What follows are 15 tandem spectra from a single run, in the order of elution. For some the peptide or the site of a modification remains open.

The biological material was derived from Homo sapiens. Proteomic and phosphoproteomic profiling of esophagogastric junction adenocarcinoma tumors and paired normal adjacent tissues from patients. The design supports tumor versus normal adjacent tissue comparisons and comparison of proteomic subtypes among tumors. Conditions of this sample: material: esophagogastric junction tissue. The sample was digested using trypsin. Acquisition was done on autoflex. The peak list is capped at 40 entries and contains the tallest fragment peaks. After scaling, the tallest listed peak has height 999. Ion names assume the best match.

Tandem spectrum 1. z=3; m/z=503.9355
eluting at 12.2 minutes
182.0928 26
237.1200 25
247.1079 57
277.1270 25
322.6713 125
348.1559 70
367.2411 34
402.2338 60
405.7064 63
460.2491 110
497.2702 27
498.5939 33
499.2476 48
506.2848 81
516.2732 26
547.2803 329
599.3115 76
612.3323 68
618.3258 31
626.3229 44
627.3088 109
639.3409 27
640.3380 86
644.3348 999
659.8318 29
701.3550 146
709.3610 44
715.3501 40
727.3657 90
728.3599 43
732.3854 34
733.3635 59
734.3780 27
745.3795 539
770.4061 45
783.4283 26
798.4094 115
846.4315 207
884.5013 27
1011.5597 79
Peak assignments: no assignments
Likeliest peptide: no confident match
Measured neutral mass: 1508.785 Da

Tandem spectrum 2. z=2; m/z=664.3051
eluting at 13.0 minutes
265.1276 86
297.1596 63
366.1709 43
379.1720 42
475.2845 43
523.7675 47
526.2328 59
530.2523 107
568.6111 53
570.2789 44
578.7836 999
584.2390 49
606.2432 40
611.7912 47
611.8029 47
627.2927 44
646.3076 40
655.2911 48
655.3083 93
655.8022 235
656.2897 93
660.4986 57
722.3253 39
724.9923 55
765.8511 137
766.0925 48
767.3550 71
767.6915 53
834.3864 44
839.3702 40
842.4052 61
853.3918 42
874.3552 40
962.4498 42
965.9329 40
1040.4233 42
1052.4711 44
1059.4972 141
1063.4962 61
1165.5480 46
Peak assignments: no assignments
Likeliest peptide: unassigned
Measured neutral mass: 1326.596 Da

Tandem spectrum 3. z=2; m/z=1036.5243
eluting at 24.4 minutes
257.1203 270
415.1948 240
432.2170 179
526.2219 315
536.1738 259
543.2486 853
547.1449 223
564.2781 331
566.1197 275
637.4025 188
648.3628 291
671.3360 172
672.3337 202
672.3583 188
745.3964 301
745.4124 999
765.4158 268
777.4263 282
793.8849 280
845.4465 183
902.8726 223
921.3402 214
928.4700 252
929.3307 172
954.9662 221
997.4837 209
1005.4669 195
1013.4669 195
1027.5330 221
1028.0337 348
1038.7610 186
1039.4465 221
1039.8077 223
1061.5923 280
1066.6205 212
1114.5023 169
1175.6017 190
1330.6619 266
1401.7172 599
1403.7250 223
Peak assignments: 745.4124 [y7] | 543.2486 [b5] | 1401.7172 [y13] | 1028.0337 [prec-NH3^2] | 526.2219 [b5-NH3] | 648.3628 [y6] | 765.4158 [y14^2] | 415.1948 [b4] | 954.9662 [b18-NH3^2] | 1027.5330 [prec-H2O^2] | 1175.6017 [y11] | 671.3360 [b6]
Likeliest peptide: ASQQQKPEDTTIPSTELAK (0.75)
Measured neutral mass: 2071.034 Da

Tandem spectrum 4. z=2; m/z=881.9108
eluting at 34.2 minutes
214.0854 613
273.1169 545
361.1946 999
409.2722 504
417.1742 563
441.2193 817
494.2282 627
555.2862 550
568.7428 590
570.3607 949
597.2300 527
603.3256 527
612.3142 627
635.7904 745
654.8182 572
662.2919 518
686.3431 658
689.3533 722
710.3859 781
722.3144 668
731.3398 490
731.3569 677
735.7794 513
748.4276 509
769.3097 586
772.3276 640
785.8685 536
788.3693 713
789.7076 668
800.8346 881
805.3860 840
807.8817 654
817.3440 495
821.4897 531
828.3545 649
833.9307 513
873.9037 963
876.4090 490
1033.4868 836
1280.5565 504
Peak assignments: 1033.4868 [y10] | 807.8817 [y15-NH3^2] | 273.1169 [y2-NH3]
Likeliest peptide: MHFTNVSASADQALDR (0.60)
Measured neutral mass: 1761.807 Da

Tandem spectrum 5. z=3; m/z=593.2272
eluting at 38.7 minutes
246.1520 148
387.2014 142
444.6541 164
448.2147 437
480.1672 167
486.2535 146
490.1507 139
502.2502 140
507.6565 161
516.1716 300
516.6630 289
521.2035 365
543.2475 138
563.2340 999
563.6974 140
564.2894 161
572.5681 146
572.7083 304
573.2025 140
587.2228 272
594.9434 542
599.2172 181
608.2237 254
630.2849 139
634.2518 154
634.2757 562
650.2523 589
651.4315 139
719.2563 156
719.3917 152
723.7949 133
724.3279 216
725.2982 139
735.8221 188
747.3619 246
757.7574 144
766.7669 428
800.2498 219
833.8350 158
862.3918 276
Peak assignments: 563.2340 [y5] | 650.2523 [y12^2] | 634.2757 [y6] | 448.2147 [y4] | 521.2035 [y14^3] | 862.3918 [y8] | 587.2228 [prec-H2O^3] | 747.3619 [y7] | 246.1520 [y2] | 563.6974 [y10-NH3^2] | 723.7949 [y13^2]
Likeliest peptide: SEDFGVNEDLADSDAR with a calcium ion in place of two protons (+37.947 Da); the site is not settled (0.90)
Measured neutral mass: 1776.660 Da

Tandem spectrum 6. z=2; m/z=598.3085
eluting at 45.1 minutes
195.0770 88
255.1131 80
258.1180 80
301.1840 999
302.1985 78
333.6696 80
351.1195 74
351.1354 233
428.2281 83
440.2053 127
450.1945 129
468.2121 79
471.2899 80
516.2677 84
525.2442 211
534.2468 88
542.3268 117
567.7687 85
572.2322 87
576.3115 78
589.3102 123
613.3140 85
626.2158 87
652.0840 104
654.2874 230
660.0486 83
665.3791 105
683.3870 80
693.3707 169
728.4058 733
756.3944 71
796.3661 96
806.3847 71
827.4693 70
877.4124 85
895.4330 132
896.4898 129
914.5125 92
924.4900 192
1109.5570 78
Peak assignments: 301.1840 [y3] | 728.4058 [y7] | 351.1354 [b4-H2O] | 654.2874 [b6] | 895.4330 [b9] | 896.4898 [y9] | 450.1945 [b5-H2O] | 589.3102 [prec-H2O^2] | 542.3268 [y6] | 796.3661 [b8] | 877.4124 [b9-H2O] | 428.2281 [int(VWAA)] | 471.2899 [y5] | 468.2121 [b5] | 827.4693 [y8]
Likeliest peptide: DSPS(-h2o)VWAAVPGK (0.45); else D(-h2o)SPSVWAAVPGK (0.25); else DS(-h2o)PSVWAAVPGK (0.20)
Measured neutral mass: 1194.602 Da

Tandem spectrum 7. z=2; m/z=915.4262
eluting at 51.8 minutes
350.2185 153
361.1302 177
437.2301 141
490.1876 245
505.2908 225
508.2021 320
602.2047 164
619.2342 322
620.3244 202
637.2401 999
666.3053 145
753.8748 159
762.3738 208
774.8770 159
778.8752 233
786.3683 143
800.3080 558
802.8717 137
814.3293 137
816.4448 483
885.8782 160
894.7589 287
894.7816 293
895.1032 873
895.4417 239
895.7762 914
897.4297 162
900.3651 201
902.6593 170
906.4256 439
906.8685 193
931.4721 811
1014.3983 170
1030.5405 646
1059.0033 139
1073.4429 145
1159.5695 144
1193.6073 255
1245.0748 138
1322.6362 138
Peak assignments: 637.2401 [b5] | 931.4721 [y9] | 1030.5405 [y10] | 800.3080 [b6] | 816.4448 [y8] | 906.4256 [prec-H2O^2] | 619.2342 [b5-H2O] | 508.2021 [b4] | 1193.6073 [y11] | 490.1876 [b4-H2O] | 778.8752 [y14^2] | 505.2908 [y5] | 620.3244 [y6] | 361.1302 [b3] | 1014.3983 [b8] | 1322.6362 [y12]
Likeliest peptide: (cam)-TDSFEYVDPVDGTVTK (0.70)
Measured neutral mass: 1828.838 Da

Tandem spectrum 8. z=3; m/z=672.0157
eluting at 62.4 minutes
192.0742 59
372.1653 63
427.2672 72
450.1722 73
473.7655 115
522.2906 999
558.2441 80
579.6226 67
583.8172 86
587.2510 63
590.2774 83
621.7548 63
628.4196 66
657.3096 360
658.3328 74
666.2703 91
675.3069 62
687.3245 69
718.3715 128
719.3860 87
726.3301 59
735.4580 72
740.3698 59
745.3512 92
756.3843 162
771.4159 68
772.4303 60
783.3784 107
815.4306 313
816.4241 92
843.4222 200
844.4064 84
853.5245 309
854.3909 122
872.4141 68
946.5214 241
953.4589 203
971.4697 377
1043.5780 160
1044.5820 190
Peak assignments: 522.2906 [y9^2] | 971.4697 [b8] | 657.3096 [b5] | 946.5214 [y8] | 953.4589 [b8-H2O] | 1044.5820 [y9 13C] | 756.3843 [b6] | 1043.5780 [y9] | 718.3715 [int(PDTYLK)] | 473.7655 [y8^2] | 590.2774 [int(PDTYL)] | 558.2441 [b4] | 372.1653 [b3]
Likeliest peptide: YAHWVVSQPPDTYLKPL (0.90)
Monoisotopic mass: 2013.0360 Da
Error: -5.3 ppm
Explained intensity: 55%
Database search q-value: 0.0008
Measured neutral mass: 2013.025 Da

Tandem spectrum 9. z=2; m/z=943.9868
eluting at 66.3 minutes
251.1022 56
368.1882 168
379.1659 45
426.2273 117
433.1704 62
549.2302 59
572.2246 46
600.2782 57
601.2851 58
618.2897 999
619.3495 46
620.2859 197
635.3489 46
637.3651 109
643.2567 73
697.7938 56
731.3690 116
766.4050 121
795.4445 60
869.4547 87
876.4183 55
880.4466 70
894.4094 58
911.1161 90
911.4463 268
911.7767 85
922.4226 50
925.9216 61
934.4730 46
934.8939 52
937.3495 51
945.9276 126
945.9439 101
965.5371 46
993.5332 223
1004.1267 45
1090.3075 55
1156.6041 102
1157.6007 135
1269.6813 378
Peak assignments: 618.2897 [y6] | 1269.6813 [b11] | 993.5332 [b9] | 1157.6007 [b10 13C] | 766.4050 [b7] | 731.3690 [y7] | 637.3651 [b6] | 1156.6041 [b10] | 869.4547 [b16^2] | 880.4466 [b8] | 433.1704 [y4-NH3] | 600.2782 [y6-H2O] | 251.1022 [y2] | 876.4183 [y8-H2O] | 965.5371 [a9] | 619.3495 [b6-H2O] | 635.3489 [b11^2] | 379.1659 [y3]
Likeliest peptide: VSTHVIENIYLPAAQTM (0.99)
Monoisotopic mass: 1885.9608 Da
Error: -0.9 ppm
Explained intensity: 59%
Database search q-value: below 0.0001
Measured neutral mass: 1885.959 Da

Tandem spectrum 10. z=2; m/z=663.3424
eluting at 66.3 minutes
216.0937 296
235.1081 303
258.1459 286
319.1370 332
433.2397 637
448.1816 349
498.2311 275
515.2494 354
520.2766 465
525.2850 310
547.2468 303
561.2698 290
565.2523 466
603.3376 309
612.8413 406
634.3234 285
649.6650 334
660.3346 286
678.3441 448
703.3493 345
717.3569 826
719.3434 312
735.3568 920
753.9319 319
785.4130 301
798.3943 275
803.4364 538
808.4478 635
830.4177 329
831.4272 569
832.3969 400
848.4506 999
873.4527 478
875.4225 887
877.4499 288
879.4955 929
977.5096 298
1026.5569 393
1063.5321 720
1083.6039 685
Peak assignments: 848.4506 [b8] | 735.3568 [b7] | 875.4225 [y8-H2O] | 717.3569 [b7-H2O] | 1063.5321 [b10] | 433.2397 [b4] | 831.4272 [b8-NH3] | 520.2766 [b5] | 634.3234 [b6]
Likeliest peptide: AVVYSNTIQSIM (0.99)
Monoisotopic mass: 1324.6697 Da
Error: +0.4 ppm
Explained intensity: 35%
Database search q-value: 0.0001
Measured neutral mass: 1324.670 Da

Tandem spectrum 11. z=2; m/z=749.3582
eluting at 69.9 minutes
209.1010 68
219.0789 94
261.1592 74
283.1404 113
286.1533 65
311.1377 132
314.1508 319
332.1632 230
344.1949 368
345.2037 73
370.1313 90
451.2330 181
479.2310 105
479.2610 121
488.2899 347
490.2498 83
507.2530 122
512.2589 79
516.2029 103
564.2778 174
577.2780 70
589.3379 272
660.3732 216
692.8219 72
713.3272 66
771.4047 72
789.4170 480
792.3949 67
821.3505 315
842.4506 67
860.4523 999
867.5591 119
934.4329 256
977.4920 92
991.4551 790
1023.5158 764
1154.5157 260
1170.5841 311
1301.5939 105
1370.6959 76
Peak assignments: 991.4551 [y9] | 344.1949 [b3] | 821.3505 [y7] | 1154.5157 [y10] | 934.4329 [y8] | 564.2778 [b5] | 507.2530 [b4] | 479.2610 [a4] | 1301.5939 [y11] | 490.2498 [y4] | 577.2780 [y5] | 792.3949 [b7]
Likeliest peptide: (+26)-LGFYGLDESDLDK (0.90)
Monoisotopic mass: 1496.7035 Da
Error: -1.1 ppm
Explained intensity: 32%
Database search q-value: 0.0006
Measured neutral mass: 1496.702 Da

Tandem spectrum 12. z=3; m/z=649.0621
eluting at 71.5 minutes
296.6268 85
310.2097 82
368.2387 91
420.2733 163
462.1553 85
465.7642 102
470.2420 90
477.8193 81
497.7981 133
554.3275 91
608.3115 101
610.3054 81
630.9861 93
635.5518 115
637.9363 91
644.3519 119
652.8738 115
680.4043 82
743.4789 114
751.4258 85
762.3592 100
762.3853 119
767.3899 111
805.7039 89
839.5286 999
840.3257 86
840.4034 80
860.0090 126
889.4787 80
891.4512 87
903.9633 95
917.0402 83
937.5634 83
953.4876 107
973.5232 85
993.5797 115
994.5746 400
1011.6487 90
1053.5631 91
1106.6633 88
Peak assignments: 420.2733 [y8^2] | 860.0090 [y16^2] | 993.5797 [b9] | 1106.6633 [b10]
Likeliest peptide: LLDKPQLQGIPVLVLGNK (0.60)
Measured neutral mass: 1944.164 Da

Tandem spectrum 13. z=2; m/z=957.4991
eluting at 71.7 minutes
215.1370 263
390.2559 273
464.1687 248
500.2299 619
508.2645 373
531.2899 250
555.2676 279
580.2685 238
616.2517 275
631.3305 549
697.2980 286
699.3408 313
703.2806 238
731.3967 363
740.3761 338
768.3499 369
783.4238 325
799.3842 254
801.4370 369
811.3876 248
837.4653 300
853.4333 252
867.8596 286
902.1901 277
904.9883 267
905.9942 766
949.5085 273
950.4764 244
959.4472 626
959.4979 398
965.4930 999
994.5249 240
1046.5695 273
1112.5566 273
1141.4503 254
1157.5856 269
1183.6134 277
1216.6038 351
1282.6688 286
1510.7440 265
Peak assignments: no assignments
Likeliest peptide: unidentified
Measured neutral mass: 1912.984 Da

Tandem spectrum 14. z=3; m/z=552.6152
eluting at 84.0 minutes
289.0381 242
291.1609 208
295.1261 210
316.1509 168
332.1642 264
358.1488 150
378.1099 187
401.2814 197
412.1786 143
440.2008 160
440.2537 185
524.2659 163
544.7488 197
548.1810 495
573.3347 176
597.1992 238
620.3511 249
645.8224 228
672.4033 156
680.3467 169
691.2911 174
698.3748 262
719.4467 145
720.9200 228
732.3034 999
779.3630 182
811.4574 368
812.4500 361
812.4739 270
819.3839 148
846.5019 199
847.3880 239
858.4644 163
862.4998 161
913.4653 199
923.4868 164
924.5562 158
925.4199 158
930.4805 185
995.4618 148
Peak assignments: 732.3034 [b7] | 548.1810 [b5] | 811.4574 [y6] | 698.3748 [y5] | 620.3511 [y10^2] | 401.2814 [y3] | 524.2659 [int(ILC(cam)H)]
Likeliest peptide: M(ox)AES(-h2o)MLAILC(cam)HILR (0.20); else M(ox)AE(-h2o)SMLAILC(cam)HILR (0.15)
Measured neutral mass: 1654.824 Da

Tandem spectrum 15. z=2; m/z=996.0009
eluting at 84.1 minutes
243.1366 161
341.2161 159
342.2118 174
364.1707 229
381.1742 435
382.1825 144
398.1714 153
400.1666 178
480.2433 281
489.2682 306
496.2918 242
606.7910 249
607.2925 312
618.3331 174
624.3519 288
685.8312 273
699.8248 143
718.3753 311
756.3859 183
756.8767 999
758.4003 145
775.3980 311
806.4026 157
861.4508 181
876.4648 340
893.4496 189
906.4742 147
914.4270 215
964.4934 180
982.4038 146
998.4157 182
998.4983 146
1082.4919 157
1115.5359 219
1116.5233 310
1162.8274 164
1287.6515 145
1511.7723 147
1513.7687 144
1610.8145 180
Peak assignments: 381.1742 [y3] | 876.4648 [y7] | 718.3753 [b6] | 775.3980 [b7] | 489.2682 [b4] | 624.3519 [int(PWLVQ)] | 480.2433 [y4] | 496.2918 [int(PWLV)] | 1115.5359 [b10] | 1610.8145 [b14] | 243.1366 [b2] | 341.2161 [int(LVQ)] | 1511.7723 [b13]
Likeliest peptide: ELVFQTGPENPWLVQAY (0.85)
Monoisotopic mass: 1989.9836 Da
Error: +1.8 ppm
Explained intensity: 37%
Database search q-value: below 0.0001
Measured neutral mass: 1989.987 Da